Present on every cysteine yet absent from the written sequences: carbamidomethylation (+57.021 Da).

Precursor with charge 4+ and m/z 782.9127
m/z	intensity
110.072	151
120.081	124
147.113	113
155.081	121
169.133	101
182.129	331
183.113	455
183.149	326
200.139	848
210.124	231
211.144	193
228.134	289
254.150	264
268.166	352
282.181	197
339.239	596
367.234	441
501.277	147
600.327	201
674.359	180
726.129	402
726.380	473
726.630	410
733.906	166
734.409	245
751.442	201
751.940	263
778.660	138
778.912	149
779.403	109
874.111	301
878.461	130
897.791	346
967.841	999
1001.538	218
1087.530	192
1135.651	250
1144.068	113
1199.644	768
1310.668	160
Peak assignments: 110.072 -> Imm-H, 147.113 -> y(1), 200.139 -> a(2), 210.124 -> b(2)-H2O, 228.134 -> b(2), 268.166 -> internal APV, 282.181 -> internal PIA, 726.129 -> y(27)++++, 726.380 -> y(27)++++ isotope, 726.630 -> y(27)++++ 2nd isotope, 778.660 -> precursor-NH3++++, 778.912 -> precursor-NH3++++ isotope, 874.111 -> y(24)+++, 878.461 -> y(16)++, 897.791 -> y(25)+++, 967.841 -> y(27)+++, 1087.530 -> y(20)++, 1144.068 -> y(21)++, 1310.668 -> y(24)++
Candidate sequences:
1. QVPIAPVHLSSEDGGDRLSTHELTSLLEK (probable)
Modifications: none | Monoisotopic mass: 3127.6150 Da | Mass error: +2.2 ppm | Share of listed intensity explained: 51%

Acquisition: Source species: Homo sapiens. Recorded for this sample: material: cell line; strain: DOV13. Digestion enzyme: trypsin. Precursor fragmentation: HCD.